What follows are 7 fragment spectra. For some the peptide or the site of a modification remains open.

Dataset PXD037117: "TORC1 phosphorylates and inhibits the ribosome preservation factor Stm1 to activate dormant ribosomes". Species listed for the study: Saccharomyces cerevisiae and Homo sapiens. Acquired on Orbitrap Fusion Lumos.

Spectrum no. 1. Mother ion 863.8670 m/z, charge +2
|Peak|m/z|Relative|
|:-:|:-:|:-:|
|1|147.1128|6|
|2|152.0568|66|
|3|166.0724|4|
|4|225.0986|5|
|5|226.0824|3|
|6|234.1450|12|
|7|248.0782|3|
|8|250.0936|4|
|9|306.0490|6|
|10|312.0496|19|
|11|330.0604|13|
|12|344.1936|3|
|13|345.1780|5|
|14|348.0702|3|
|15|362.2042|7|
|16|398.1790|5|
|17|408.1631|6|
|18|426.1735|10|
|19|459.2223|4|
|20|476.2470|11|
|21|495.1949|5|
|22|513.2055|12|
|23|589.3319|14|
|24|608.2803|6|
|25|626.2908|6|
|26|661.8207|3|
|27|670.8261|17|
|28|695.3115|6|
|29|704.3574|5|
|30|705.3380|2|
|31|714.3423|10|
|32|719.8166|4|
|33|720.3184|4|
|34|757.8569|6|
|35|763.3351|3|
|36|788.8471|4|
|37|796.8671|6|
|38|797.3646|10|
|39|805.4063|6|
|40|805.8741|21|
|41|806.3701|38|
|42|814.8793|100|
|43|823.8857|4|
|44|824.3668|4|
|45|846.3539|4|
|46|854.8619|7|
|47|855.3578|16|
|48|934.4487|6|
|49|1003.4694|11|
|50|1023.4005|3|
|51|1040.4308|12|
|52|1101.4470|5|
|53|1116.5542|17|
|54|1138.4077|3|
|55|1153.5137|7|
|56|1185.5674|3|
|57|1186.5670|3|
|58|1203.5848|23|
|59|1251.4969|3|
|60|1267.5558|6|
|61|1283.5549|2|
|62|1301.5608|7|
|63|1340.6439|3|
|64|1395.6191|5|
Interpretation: NSSHSLS[+79.9663]ETDLNQSK
Probability correct: 99%
Mods: phosphorylation on S7; Calculated mass: 1725.7207 Da; Residues whose order the peaks leave open: N1-S2
Fragment ions:
mz,ion
147.1128,y1
225.0986,internal SH
234.1450,y2
344.1936,y3-H2O
345.1780,y3-NH3
362.2042,y3
398.1790,a4
408.1631,b4-H2O
426.1735,b4
459.2223,y4-NH3
476.2470,y4
495.1949,b5-H2O
513.2055,b5
589.3319,y5
608.2803,b6-H2O
626.2908,b6
670.8261,y12-H3PO4++
695.3115,b7-H3PO4
704.3574,y6
714.3423,y13-H3PO4++
719.8166,y12++
720.3184,y12++ isotope
757.8569,y14-H3PO4++
763.3351,y13++
805.4063,y7
814.8793,precursor-H3PO4++
854.8619,precursor-H2O++
855.3578,precursor-NH3++
934.4487,y8
1003.4694,y9-H3PO4
1040.4308,b10-H3PO4
1101.4470,y9
1116.5542,y10-H3PO4
1138.4077,b10
1153.5137,b11-H3PO4
1203.5848,y11-H3PO4
1251.4969,b11
1267.5558,b12-H3PO4
1283.5549,y11-H2O
1301.5608,y11
1340.6439,y12-H3PO4
1395.6191,b13-H3PO4

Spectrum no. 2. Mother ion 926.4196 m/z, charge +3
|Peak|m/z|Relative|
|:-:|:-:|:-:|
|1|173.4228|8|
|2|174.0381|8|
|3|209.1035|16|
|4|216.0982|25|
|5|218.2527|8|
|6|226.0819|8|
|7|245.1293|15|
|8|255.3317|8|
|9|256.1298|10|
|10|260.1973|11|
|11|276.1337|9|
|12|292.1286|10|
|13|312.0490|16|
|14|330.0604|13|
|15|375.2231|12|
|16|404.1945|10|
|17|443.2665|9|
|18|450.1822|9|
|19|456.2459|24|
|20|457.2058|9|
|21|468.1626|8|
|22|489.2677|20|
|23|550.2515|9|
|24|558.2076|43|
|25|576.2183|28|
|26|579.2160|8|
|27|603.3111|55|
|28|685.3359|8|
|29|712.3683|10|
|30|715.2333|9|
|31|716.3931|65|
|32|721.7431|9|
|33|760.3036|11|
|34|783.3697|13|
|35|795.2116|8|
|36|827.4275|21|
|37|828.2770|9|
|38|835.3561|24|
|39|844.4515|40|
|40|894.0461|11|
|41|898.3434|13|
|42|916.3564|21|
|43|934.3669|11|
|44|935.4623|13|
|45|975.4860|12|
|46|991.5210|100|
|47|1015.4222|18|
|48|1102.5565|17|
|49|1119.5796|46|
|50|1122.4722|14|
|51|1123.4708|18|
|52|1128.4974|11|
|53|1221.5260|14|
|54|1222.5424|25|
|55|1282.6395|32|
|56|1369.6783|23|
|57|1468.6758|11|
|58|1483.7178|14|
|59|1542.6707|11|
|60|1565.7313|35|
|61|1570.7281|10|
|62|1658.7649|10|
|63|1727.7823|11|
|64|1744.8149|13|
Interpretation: AHS[+79.9663]LSPSSSVSSSNSYQFQLNNDLK
Probability correct: 65%
Lower-ranked matches: AHSLS[+79.9663]PSSSVSSSNSYQFQLNNDLK (confidence 30%)
The site of the modification is ambiguous.
Fragment ions for the first candidate:
mz,ion
209.1035,b2
260.1973,y2
276.1337,internal QF
292.1286,internal YQ
375.2231,y3
404.1945,internal QFQ
457.2058,internal LNND
489.2677,y4
558.2076,b5-H2O
576.2183,b5
603.3111,y5
685.3359,y11++
716.3931,y6
760.3036,b7
827.4275,y7-NH3
844.4515,y7
916.3564,b9-H2O
934.3669,b9
935.4623,b10-H3PO4
991.5210,y8
1015.4222,b10-H2O
1102.5565,y9-NH3
1119.5796,y9
1282.6395,y10
1369.6783,y11
1483.7178,y12
1727.7823,y15-NH3
1744.8149,y15

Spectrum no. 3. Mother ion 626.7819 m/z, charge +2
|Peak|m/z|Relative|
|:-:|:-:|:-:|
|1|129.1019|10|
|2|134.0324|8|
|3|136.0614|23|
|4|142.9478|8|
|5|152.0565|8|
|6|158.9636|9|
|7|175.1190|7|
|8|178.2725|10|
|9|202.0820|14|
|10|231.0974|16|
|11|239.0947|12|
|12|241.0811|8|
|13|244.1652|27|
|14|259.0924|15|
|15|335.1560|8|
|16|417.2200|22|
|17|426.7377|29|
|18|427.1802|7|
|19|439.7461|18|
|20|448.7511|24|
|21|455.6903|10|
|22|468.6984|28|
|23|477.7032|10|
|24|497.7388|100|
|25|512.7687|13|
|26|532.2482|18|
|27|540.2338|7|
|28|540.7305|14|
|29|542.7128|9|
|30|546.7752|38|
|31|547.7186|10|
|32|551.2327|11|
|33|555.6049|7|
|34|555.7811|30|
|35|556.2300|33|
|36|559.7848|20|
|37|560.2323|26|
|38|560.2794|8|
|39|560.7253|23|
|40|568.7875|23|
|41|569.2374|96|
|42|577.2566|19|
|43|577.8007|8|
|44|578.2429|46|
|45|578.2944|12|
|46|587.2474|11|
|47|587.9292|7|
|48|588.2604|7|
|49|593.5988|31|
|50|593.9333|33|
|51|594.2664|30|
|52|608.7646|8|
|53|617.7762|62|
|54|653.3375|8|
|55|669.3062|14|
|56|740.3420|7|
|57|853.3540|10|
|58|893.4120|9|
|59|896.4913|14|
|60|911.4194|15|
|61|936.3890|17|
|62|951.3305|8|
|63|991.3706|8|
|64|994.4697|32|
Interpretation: no reliable match

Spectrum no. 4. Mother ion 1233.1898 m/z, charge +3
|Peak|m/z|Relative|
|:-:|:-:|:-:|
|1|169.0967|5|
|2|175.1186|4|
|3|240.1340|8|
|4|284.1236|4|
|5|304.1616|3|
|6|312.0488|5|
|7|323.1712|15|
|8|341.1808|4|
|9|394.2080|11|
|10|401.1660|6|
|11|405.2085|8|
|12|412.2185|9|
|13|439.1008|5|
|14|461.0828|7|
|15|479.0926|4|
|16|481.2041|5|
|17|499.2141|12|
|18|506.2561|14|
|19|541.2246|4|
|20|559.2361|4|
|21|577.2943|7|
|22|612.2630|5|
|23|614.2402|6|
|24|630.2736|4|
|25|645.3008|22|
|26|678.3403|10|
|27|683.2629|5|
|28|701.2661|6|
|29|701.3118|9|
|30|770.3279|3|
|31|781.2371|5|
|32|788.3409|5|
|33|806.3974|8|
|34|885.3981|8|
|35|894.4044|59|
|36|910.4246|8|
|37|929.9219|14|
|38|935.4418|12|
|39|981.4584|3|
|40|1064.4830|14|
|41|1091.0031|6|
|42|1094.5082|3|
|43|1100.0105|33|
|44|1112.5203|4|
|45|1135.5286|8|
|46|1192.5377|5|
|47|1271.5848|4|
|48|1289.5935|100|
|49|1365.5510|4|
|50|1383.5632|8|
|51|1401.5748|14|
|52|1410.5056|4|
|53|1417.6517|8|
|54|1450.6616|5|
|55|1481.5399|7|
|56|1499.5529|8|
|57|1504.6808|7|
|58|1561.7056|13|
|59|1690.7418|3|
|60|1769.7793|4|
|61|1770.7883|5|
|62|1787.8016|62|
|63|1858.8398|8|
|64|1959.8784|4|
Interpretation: ENSTEAS[+79.9663]PSTDASAAPAATAPEGSQPQEEQTATTER
Probability correct: 50%
Lower-ranked matches: ENS[+79.9663]TEASPSTDASAAPAATAPEGSQPQEEQTATTER (confidence 25%); ENST[+79.9663]EASPSTDASAAPAATAPEGSQPQEEQTATTER (confidence 15%)
The site of the modification is ambiguous.
Fragment ions for the first candidate:
mz,ion
169.0967,internal AP
175.1186,y1
240.1340,internal AAP
284.1236,internal PEG
304.1616,y2
341.1808,internal PAAT
401.1660,internal PSTD
405.2085,y3
412.2185,internal PAATA
499.2141,internal PEGSQ
506.2561,y4
559.2361,internal PSTDAS
577.2943,y5
612.2630,internal PQEEQ
614.2402,b6-H2O
645.3008,y11++
678.3403,y6
701.2661,b7-H3PO4
781.2371,b7-H2O
806.3974,y7
885.3981,y16-H2O++
894.4044,y16++
929.9219,y17++
935.4418,y8
1064.4830,y9
1091.0031,y21-H2O++
1100.0105,y21++
1135.5286,y22++
1192.5377,y10
1271.5848,y11-H2O
1289.5935,y11
1401.5748,b15-H3PO4
1410.5056,b14-H2O
1417.6517,y12
1481.5399,b15-H2O
1499.5529,b15
1504.6808,y13
1561.7056,y14
1690.7418,y15
1769.7793,y16-H2O
1770.7883,y16-NH3
1787.8016,y16
1858.8398,y17
1959.8784,y18

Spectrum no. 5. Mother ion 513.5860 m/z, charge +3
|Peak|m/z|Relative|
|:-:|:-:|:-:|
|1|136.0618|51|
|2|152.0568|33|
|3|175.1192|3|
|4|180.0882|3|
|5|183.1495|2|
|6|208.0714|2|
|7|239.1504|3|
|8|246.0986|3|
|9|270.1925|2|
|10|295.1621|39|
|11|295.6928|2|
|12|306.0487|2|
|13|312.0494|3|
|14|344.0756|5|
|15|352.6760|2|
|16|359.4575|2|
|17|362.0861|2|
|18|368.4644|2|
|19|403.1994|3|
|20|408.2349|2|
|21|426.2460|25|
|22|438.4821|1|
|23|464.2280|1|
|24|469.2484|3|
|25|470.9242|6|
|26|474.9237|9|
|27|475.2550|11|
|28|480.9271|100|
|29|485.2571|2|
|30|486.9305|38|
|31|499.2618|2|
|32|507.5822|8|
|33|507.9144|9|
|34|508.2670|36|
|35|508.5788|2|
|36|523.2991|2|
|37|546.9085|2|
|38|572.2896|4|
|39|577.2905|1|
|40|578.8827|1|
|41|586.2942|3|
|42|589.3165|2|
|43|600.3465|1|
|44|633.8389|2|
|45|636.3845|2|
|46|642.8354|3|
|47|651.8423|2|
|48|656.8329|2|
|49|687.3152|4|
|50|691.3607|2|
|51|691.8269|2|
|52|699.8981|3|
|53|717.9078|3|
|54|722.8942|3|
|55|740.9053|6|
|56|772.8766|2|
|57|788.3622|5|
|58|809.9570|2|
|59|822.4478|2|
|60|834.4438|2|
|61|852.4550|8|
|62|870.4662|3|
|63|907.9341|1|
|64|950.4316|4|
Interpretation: RLSS[+79.9663]PLTDSGNRR
Probability correct: 90%
Lower-ranked matches: RLS[+79.9663]SPLTDSGNRR (confidence 10%)
The site of the modification is ambiguous.
Mods: phosphorylation on S4; Calculated mass: 1537.7362 Da; Residues whose order the peaks leave open: S3-S4, P5-L6, S9-R12
Fragment ions for the first candidate:
mz,ion
175.1192,y1
270.1925,b2
295.1621,y5++
352.6760,y6++
403.1994,y7++
426.2460,b4-H3PO4
480.9271,precursor-H3PO4+++
485.2571,y4-NH3
499.2618,y9-H2O++
507.5822,precursor-H2O+++
507.9144,precursor-NH3+++
508.2670,y9++
523.2991,b5-H3PO4
572.2896,y5-NH3
586.2942,y11-H3PO4++
589.3165,y5
636.3845,b6-H3PO4
642.8354,y12-H3PO4++
687.3152,y6-NH3
691.8269,y12++
788.3622,y7-NH3
852.4550,b8-H3PO4
950.4316,b8

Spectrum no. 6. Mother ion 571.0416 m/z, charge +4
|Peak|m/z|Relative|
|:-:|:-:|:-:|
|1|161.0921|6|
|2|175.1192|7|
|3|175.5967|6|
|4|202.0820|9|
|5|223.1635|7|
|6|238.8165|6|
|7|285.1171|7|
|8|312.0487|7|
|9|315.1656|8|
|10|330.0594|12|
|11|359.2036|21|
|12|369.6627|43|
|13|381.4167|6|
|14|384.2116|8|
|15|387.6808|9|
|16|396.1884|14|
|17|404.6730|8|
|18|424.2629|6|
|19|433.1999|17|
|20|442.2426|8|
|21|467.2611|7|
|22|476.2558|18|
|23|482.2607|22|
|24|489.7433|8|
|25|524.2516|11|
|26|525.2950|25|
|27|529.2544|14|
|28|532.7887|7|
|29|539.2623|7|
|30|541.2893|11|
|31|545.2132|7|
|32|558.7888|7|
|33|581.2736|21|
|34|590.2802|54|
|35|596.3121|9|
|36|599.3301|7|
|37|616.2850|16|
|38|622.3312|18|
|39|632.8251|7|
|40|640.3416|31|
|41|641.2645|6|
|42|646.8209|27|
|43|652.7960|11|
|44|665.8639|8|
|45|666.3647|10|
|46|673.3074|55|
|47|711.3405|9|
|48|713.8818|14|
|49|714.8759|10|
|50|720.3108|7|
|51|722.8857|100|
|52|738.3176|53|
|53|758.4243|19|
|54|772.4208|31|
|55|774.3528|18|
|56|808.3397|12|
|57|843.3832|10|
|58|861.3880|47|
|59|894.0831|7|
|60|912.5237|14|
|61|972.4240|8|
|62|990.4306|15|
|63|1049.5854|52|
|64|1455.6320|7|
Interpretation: RKPTTNTLHPPSNVPTT[+79.9663]PSR
Probability correct: 95%
Mods: phosphorylation on T17; Calculated mass: 2280.1376 Da; Residues whose order the peaks leave open: R1-L8, P10-S12, T16-T17, P18-S19
Fragment ions:
mz,ion
175.1192,y1
202.0820,internal SN
359.2036,y3
369.6627,y6++
396.1884,internal PPSN
442.2426,y4-H3PO4
482.2607,b13+++
525.2950,b9++
596.3121,internal PSNVPT
640.3416,y6-H3PO4
641.2645,y5
665.8639,b12++
666.3647,b12++ isotope
713.8818,b13-H2O++
720.3108,y6-H2O
722.8857,b13++
738.3176,y6
772.4208,b14++
912.5237,b8
1049.5854,b9

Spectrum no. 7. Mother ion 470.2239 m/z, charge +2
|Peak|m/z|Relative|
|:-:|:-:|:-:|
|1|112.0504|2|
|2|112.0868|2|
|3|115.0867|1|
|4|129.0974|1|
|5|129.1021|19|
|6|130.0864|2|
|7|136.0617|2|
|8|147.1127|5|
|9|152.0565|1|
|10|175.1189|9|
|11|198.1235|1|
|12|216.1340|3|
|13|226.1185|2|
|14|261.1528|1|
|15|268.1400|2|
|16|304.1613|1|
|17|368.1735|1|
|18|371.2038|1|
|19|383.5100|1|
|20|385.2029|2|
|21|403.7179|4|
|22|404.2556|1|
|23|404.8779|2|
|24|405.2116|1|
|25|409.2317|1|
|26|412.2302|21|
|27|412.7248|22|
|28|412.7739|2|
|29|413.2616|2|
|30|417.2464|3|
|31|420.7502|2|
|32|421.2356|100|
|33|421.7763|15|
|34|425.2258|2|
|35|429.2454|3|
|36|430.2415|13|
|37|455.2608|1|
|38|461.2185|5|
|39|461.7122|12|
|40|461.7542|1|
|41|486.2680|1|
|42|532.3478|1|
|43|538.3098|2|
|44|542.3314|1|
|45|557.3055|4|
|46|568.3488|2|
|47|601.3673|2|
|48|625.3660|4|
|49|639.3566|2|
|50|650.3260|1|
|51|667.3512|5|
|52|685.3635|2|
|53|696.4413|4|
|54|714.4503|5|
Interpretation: not identified